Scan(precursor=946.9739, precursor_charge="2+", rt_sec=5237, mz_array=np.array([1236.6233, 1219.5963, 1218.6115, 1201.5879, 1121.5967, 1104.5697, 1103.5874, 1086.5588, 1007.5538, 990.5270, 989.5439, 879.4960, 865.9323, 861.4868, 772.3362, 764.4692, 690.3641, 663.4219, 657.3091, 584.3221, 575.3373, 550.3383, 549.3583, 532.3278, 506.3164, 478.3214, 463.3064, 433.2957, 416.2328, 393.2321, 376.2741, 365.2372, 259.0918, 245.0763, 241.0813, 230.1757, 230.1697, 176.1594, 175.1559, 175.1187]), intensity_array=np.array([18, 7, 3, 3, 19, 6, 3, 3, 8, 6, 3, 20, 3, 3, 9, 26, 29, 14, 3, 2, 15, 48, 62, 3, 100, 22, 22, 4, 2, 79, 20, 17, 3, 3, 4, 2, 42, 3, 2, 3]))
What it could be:
1) (tmt)-YIC(triox)DNQDTISSK(tmt) [90%]
Mods: a TMT 6/10/11-plex tag on the N-terminus, trioxidation on C3 and a TMT 6/10/11-plex tag on K12; Formula: C73[13C]8H131N17[15N]2O30S; Error: +4.9 ppm; Backbone bonds with an ion: 11 of 11
Fragment annotation:
| m/z | ion |
|---|---|
| 230.17 | cleaved tag |
| 365.24 | a1 |
| 376.27 | y1 |
| 393.23 | b1 |
| 463.31 | y2 |
| 478.32 | a2 |
| 506.32 | b2 |
| 532.33 | y3-H2O |
| 550.34 | y3 |
| 657.31 | b3 |
| 663.42 | y4 |
| 764.47 | y5 |
| 772.34 | b4 |
| 861.49 | y6-H2O |
| 879.50 | y6 |
| 989.54 | y7-H2O |
| 990.53 | y7-NH3 |
| 1007.55 | y7 |
| 1103.59 | y8-H2O |
| 1104.57 | y8-NH3 |
| 1121.60 | y8 |
| 1218.61 | y9-H2O |
| 1219.60 | y9-NH3 |
| 1236.62 | y9 |

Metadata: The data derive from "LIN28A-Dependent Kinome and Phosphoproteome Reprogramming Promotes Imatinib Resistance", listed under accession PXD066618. Sample species: Homo sapiens. SP3 cleanup, LysC/trypsin digestion, TMT-11plex labelling with pervanadate-treated pTyr booster channel; SH2-superbinder pTyr enrichment then Ti4+-IMAC pSer/pThr enrichment; high-pH reversed-phase fractionation; nanoLC C18 on a Q Exactive Plus in DDA mode. Conditions of this sample: material: cells; medium: IMDM with GlutaMAX and 10% fetal bovine serum; extract: pSer/pThr phosphopeptides (Ti4+-IMAC). Enzymatic digestion was performed using trypsin. Spectra from Q Exactive Plus, fragmentation method HCD.